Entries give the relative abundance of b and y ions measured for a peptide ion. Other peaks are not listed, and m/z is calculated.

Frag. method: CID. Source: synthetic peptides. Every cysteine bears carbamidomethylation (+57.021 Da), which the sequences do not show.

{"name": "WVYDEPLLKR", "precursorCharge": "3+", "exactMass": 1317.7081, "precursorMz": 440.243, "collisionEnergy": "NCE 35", "mz": [152.1106, 175.1190, 208.6526, 265.1947, 286.1550, 303.2139, 313.7210, 378.2423, 416.2980, 435.7558, 449.2183, 517.2875, 529.3820, 564.2453, 566.8217, 626.4348, 693.2878, 755.4774, 790.3406, 870.5043, 903.4247, 1016.5088], "y": [2, 9, 2, 2, 144, 5, 161, 117, 13, 12, 5, 1000, 4, 18, 102, 16, 7, 2, 1, 6, 1, 1], "label": ["y2(2+)", "y1", "y3(2+)", "y4(2+)", "b2", "y2", "y5(2+)", "y6(2+)", "y3", "y7(2+)", "b3", "y8(2+)", "y4", "b4", "y9(2+)", "y5", "b5", "y6", "b6", "y7", "b7", "b8"]}

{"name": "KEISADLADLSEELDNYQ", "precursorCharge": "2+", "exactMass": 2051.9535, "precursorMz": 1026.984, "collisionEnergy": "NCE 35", "mz": [310.1397, 371.2289, 424.1827, 458.2609, 472.2402, 529.2980, 539.2096, 572.2982, 644.3250, 652.2937, 701.3408, 757.4091, 781.3363, 815.3964, 828.4462, 872.4178, 910.3788, 943.4731, 953.9495, 997.4109, 1056.5571, 1110.4950, 1143.5892, 1225.5219, 1272.6318, 1296.5590, 1401.6744, 1409.6431, 1514.7584, 1524.6700, 1595.7072, 1629.7854, 1682.7391, 1743.8284, 1795.8232, 1906.8916, 1924.8658], "y": [41, 57, 43, 44, 16, 74, 57, 16, 140, 91, 10, 235, 131, 65, 520, 113, 188, 359, 1000, 443, 741, 156, 269, 154, 215, 130, 234, 68, 224, 45, 24, 116, 75, 86, 11, 41, 2], "label": ["y2", "b3", "y3", "b4", "b9(2+)", "b5", "y4", "b11(2+)", "b6", "y5", "b13(2+)", "b7", "y6", "b15(2+)", "b8", "b16(2+)", "y7", "b9", "b17(2+)", "y8", "b10", "y9", "b11", "y10", "b12", "y11", "b13", "y12", "b14", "y13", "y14", "b15", "y15", "b16", "y16", "b17", "y17"]}

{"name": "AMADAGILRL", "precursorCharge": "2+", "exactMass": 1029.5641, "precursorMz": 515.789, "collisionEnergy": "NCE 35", "mz": [203.0849, 274.1220, 286.2000, 288.2030, 321.7185, 379.2320, 389.1489, 401.2871, 414.7505, 450.2420, 460.1860, 480.2708, 571.3926, 630.2916, 642.4297, 743.3756, 757.4567, 828.4938, 899.4767], "y": [210, 61, 31, 122, 2, 6, 100, 396, 175, 1000, 278, 102, 365, 126, 148, 87, 170, 513, 162], "label": ["b2", "b3", "y5(2+)", "y2", "y6(2+)", "y7(2+)", "b4", "y3", "y8(2+)", "b9(2+)", "b5", "y9(2+)", "y5", "b7", "y6", "b8", "y7", "y8", "b9"]}

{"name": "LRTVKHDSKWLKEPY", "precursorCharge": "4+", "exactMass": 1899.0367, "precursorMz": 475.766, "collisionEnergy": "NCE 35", "mz": [182.0812, 186.1237, 200.1394, 235.6579, 245.8257, 268.6394, 270.1924, 279.1339, 284.1680, 299.7054, 313.1786, 325.1814, 350.8588, 355.8770, 368.2348, 371.2401, 389.2011, 418.2211, 425.7483, 434.8874, 455.5981, 469.2643, 470.3085, 482.2686, 498.2964, 510.6086, 525.7845, 533.3118, 536.2715, 541.3106, 544.2911, 573.6616, 583.2980, 596.3248, 598.4035, 626.3515, 649.3555, 651.8275, 682.8935, 715.8750, 735.4624, 746.9410, 765.4092, 811.4623, 835.4349, 850.4894, 937.5214, 1050.5619, 1165.5887], "y": [130, 6, 7, 4, 1, 4, 44, 252, 6, 65, 33, 21, 12, 245, 57, 77, 18, 754, 1000, 640, 224, 90, 104, 23, 129, 16, 872, 379, 398, 11, 33, 384, 250, 35, 526, 56, 379, 452, 56, 29, 16, 16, 15, 22, 136, 28, 5, 9, 3], "label": ["y1", "b3(2+)", "b5(3+)", "b4(2+)", "b6(3+)", "y4(2+)", "b2", "y2", "b7(3+)", "b5(2+)", "b8(3+)", "y5(2+)", "y8(3+)", "b9(3+)", "b6(2+)", "b3", "y9(3+)", "y6(2+)", "b7(2+)", "y10(3+)", "b11(3+)", "b8(2+)", "b4", "y7(2+)", "b12(3+)", "y12(3+)", "y8(2+)", "b9(2+)", "y4", "b13(3+)", "y13(3+)", "b14(3+)", "y9(2+)", "y14(3+)", "b5", "b10(2+)", "y5", "y10(2+)", "b11(2+)", "y11(2+)", "b6", "b12(2+)", "y12(2+)", "b13(2+)", "y6", "b7", "b8", "y8", "y9"]}

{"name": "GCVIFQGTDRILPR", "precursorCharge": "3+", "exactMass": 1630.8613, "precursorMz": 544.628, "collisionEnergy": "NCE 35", "mz": [175.1190, 193.1315, 218.0594, 272.1717, 317.1278, 327.7241, 385.2376, 385.2558, 430.2119, 435.7614, 464.2722, 498.3398, 528.3015, 567.7717, 577.2803, 601.8356, 624.3137, 654.4410, 658.3777, 680.8557, 705.3389, 707.9119, 729.3821, 762.3604, 769.4679, 787.9272, 863.4080, 870.5156, 978.4349, 1134.5360], "y": [1, 1, 102, 6, 121, 6, 36, 36, 61, 14, 94, 8, 57, 16, 19, 302, 19, 4, 1000, 11, 18, 814, 1, 3, 1, 1, 2, 1, 1, 1], "label": ["y1", "y3(2+)", "b2", "y2", "b3", "y5(2+)", "y6(2+)", "y3", "b4", "y7(2+)", "y8(2+)", "y4", "y9(2+)", "b10(2+)", "b5", "y10(2+)", "b11(2+)", "y5", "y11(2+)", "b12(2+)", "b6", "y12(2+)", "b13(2+)", "b7", "y6", "y13(2+)", "b8", "y7", "b9", "b10"]}

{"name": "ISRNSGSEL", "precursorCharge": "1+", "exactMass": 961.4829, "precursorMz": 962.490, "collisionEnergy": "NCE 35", "mz": [348.1765, 357.2245, 405.1980, 471.2674, 492.2300, 558.2994, 606.2729, 615.3209, 702.3529, 762.3741, 831.3955, 849.4061], "y": [1, 61, 16, 39, 11, 19, 23, 27, 59, 81, 548, 1000], "label": ["y3", "b3", "y4", "b4", "y5", "b5", "y6", "b6", "b7", "y7", "b8", "y8"]}

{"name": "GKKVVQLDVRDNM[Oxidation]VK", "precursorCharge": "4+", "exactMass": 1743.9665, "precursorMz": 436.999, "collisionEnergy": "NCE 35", "mz": [138.4339, 147.1128, 171.4567, 186.1237, 197.1120, 207.1472, 214.1429, 246.1812, 251.8376, 254.1334, 256.6814, 260.1341, 290.1799, 293.1569, 311.6469, 314.2187, 320.7107, 323.2027, 331.4992, 369.1938, 375.2364, 377.2527, 389.6974, 393.2166, 411.8800, 413.2871, 413.5787, 439.2317, 451.5930, 477.9257, 484.3004, 496.7451, 500.6048, 507.2596, 512.3555, 520.6240, 533.6276, 553.2872, 562.3510, 563.3223, 617.3165, 619.8644, 622.2865, 640.4141, 666.8506, 676.8859, 716.3848, 750.4036, 753.4981, 778.3876, 780.4323, 868.5251, 877.4560, 992.4830, 1105.5670, 1238.7216], "y": [9, 189, 48, 194, 71, 10, 39, 83, 4, 9, 127, 4, 14, 12, 137, 104, 170, 17, 13, 153, 47, 185, 149, 31, 220, 425, 425, 247, 141, 7, 60, 625, 498, 265, 250, 561, 60, 1000, 10, 25, 560, 29, 120, 183, 131, 120, 91, 224, 62, 4, 5, 10, 11, 8, 2, 1], "label": ["b4(3+)", "y1", "b5(3+)", "b2", "y3(2+)", "b4(2+)", "b6(3+)", "y2", "b7(3+)", "y4(2+)", "b5(2+)", "y6(3+)", "b8(3+)", "y7(3+)", "y5(2+)", "b3", "b6(2+)", "b9(3+)", "y8(3+)", "y9(3+)", "b10(3+)", "b7(2+)", "y6(2+)", "y3", "y10(3+)", "b4", "b11(3+)", "y7(2+)", "b12(3+)", "y12(3+)", "b9(2+)", "y8(2+)", "b13(3+)", "y4", "b5", "y13(3+)", "b14(3+)", "y9(2+)", "b10(2+)", "y14(3+)", "y10(2+)", "b11(2+)", "y5", "b6", "y11(2+)", "b12(2+)", "y12(2+)", "b13(2+)", "b7", "y6", "y13(2+)", "b8", "y7", "y8", "y9", "b11"]}

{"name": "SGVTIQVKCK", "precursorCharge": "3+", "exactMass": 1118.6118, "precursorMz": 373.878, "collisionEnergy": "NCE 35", "mz": [145.0608, 147.1128, 218.1228, 244.1292, 267.6570, 307.1435, 331.6863, 345.1768, 388.2284, 435.2384, 438.7522, 458.2609, 487.2604, 488.2864, 516.7972, 534.3068, 586.3195, 662.3654, 685.3879, 813.4828], "y": [80, 6, 2, 104, 5, 6, 18, 32, 108, 6, 984, 8, 10, 1000, 356, 9, 1, 11, 1, 1], "label": ["b2", "y1", "y3(2+)", "b3", "y4(2+)", "y2", "y5(2+)", "b4", "y6(2+)", "y3", "y7(2+)", "b5", "b9(2+)", "y8(2+)", "y9(2+)", "y4", "b6", "y5", "b7", "b8"]}

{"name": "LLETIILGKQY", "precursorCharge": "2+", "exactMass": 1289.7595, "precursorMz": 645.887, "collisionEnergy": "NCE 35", "mz": [182.0812, 227.1754, 310.1397, 356.2180, 361.2158, 438.2347, 457.2657, 468.2816, 491.3208, 495.2562, 532.8030, 555.3501, 570.3497, 589.3450, 608.3402, 683.4338, 721.4243, 796.5179, 834.5084, 853.5393, 935.5560, 981.6343, 1064.5986, 1109.6929, 1177.6827], "y": [28, 79, 303, 66, 6, 214, 101, 33, 86, 1000, 38, 993, 412, 56, 498, 398, 750, 607, 78, 216, 106, 685, 133, 692, 7], "label": ["y1", "b2", "y2", "b3", "y6(2+)", "y3", "b4", "y8(2+)", "b9(2+)", "y4", "y9(2+)", "b10(2+)", "b5", "y10(2+)", "y5", "b6", "y6", "b7", "y7", "b8", "y8", "b9", "y9", "b10", "y10"]}

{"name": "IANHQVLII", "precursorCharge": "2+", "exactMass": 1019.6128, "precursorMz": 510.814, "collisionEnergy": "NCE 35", "mz": [185.1284, 245.1860, 299.1714, 332.1823, 358.2700, 361.7316, 388.7243, 418.7531, 445.2664, 454.2716, 457.3384, 564.2889, 585.3970, 663.3573, 722.4559, 776.4413, 836.4988, 889.5254, 907.5359], "y": [7, 132, 3, 8, 24, 1, 225, 2, 1000, 10, 5, 11, 3, 93, 2, 497, 5, 228, 4], "label": ["b2", "y2", "b3", "b6(2+)", "y3", "y6(2+)", "b7(2+)", "y7(2+)", "b8(2+)", "y8(2+)", "y4", "b5", "y5", "b6", "y6", "b7", "y7", "b8", "y8"]}

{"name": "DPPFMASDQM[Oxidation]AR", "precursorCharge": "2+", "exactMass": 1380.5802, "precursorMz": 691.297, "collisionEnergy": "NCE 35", "mz": [213.0870, 246.1561, 310.1397, 362.1581, 393.1915, 457.2082, 463.1969, 521.2501, 536.7311, 585.2575, 588.2487, 633.7839, 636.2770, 659.2858, 723.3090, 746.3178, 794.3461, 861.3447, 925.3866, 989.4033, 1072.4551, 1136.4387, 1169.5078, 1207.4758], "y": [25, 15, 50, 2, 34, 182, 11, 156, 9, 1000, 323, 683, 163, 586, 516, 120, 563, 108, 347, 48, 122, 35, 358, 49], "label": ["b2", "y2", "b3", "y6(2+)", "y3", "b4", "y8(2+)", "y4", "y9(2+)", "y10(2+)", "b5", "y11(2+)", "y5", "b6", "y6", "b7", "y7", "b8", "y8", "b9", "y9", "b10", "y10", "b11"]}

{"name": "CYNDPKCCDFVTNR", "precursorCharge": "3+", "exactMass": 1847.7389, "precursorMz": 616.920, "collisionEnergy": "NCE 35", "mz": [175.1190, 245.1426, 289.1619, 318.6768, 324.1013, 376.1903, 390.2096, 438.1442, 456.2056, 469.6784, 489.2780, 536.2209, 549.6937, 553.1711, 600.2684, 636.3464, 648.7948, 650.2239, 680.7414, 706.3083, 730.2756, 751.3734, 763.3298, 778.3188, 780.7994, 837.8209, 911.4040, 938.3495, 1071.4346, 1098.3801, 1199.5295, 1213.4071, 1296.5824, 1360.4755], "y": [6, 12, 8, 13, 66, 9, 126, 36, 22, 17, 162, 90, 33, 375, 104, 89, 1000, 240, 29, 55, 35, 42, 226, 19, 10, 8, 15, 10, 16, 3, 1, 5, 1, 1], "label": ["y1", "y4(2+)", "y2", "y5(2+)", "b2", "y6(2+)", "y3", "b3", "y7(2+)", "b7(2+)", "y4", "y8(2+)", "b8(2+)", "b4", "y9(2+)", "y5", "y10(2+)", "b5", "b10(2+)", "y11(2+)", "b11(2+)", "y6", "y12(2+)", "b6", "b12(2+)", "b13(2+)", "y7", "b7", "y8", "b8", "y9", "b9", "y10", "b10"]}

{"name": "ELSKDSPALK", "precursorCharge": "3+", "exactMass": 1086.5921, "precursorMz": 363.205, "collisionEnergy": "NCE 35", "mz": [147.1128, 166.1206, 214.6470, 243.1339, 258.1630, 260.1969, 315.6765, 330.1660, 330.6636, 331.2340, 379.7240, 414.7085, 423.2400, 428.2867, 458.2609, 471.2505, 479.7820, 515.3188, 573.2878, 630.3457, 660.3199, 757.3727, 758.4407, 845.4727], "y": [53, 2, 615, 24, 39, 62, 29, 41, 41, 164, 103, 49, 493, 1000, 98, 30, 48, 35, 1, 16, 2, 2, 2, 3], "label": ["y1", "y3(2+)", "y4(2+)", "b2", "y5(2+)", "y2", "y6(2+)", "b3", "b6(2+)", "y3", "y7(2+)", "b8(2+)", "y8(2+)", "y4", "b4", "b9(2+)", "y9(2+)", "y5", "b5", "y6", "b6", "b7", "y7", "y8"]}